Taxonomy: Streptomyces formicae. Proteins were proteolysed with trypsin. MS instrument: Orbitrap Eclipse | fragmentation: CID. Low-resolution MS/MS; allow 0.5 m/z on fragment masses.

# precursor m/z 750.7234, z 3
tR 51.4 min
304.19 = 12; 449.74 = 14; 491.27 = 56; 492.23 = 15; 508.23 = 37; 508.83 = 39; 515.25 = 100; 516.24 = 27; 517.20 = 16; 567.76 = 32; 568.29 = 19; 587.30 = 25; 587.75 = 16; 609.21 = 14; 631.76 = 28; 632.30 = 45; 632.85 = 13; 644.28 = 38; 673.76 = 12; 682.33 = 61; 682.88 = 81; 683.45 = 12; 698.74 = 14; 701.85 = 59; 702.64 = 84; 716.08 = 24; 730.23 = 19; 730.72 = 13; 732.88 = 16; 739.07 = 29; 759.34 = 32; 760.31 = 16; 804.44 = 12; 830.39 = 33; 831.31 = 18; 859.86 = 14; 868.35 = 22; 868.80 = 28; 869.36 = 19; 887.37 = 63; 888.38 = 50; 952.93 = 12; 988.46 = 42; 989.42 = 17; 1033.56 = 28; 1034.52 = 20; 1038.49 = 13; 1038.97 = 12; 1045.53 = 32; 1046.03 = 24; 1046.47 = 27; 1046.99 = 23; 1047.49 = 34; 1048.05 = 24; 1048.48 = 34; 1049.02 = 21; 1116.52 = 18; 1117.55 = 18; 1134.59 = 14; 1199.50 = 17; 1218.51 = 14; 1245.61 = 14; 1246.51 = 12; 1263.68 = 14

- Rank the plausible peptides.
  [TMTpro]-SVPGSTTVTGATGADEPAATR (0.99)

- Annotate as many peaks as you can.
  y5	515.25
y9	887.37
b12²⁺	682.33
b13-H2O²⁺	701.85
b2	491.27
b11²⁺	632.30
y10	988.46
y6	644.28
y8	830.39
y7	759.34
b8	1033.56
y5 M+1	516.24
b10-H2O²⁺	587.30
b16²⁺	868.35
b8 M+1	1034.52
y12	1116.52
y8 M+1	831.31
y10 M+1	989.42
y13-H2O	1199.50
y7 M+1	760.31
b2 M+1	492.23
b9	1134.59
y13²⁺	609.21
b20²⁺	1038.49
b18²⁺	952.93

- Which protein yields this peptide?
  Alkaline shock protein 23 (KY5_6522c, A0A291QIA6), residues 27 to 47.

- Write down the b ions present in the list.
  b2, b8, b9, b11, b12, b16, b18 and b20.